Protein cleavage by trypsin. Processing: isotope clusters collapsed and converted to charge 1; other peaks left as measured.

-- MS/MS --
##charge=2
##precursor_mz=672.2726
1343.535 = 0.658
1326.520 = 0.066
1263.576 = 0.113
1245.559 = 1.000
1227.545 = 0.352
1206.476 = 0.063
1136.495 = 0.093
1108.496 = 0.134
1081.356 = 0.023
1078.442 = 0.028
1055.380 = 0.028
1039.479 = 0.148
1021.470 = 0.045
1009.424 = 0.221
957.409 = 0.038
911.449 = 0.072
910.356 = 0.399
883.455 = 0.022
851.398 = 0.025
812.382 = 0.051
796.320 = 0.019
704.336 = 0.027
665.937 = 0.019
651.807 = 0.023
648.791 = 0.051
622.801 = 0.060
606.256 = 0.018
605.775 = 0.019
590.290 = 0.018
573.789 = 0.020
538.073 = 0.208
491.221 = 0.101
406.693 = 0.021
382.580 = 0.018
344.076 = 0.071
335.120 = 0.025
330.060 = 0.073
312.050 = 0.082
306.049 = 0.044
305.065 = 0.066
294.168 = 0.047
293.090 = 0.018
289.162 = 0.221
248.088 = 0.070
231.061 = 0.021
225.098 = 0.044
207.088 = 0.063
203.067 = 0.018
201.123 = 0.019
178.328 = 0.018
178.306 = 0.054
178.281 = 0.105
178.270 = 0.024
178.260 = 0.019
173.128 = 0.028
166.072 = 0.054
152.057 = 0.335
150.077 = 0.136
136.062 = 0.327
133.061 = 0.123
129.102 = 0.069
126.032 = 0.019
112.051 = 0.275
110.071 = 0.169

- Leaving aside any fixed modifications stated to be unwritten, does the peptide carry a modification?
  Reportable modification: yes; phosphorylation on S2.

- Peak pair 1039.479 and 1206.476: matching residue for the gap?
  Gap: 166.997 | Match: serine (S) with phosphorylation | Residue mass: 166.998

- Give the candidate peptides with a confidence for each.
  * HS(+79.97)STFNVSDNR: 0.98

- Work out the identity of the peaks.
  289.16 is y2+; 491.22 is y4+; 590.29 is y5+; 704.34 is y6+; 851.40 is y7+; 1039.48 is y9+; 1206.48 is y10+; 305.07 is b2+; 1055.38 is b9+; 1021.47 is y9-H2O+; 1108.50 is y10-H3PO4+; 207.09 is b2-H3PO4+; 957.41 is b9-H3PO4+; 1343.54 is p+; 110.07 is imm(H)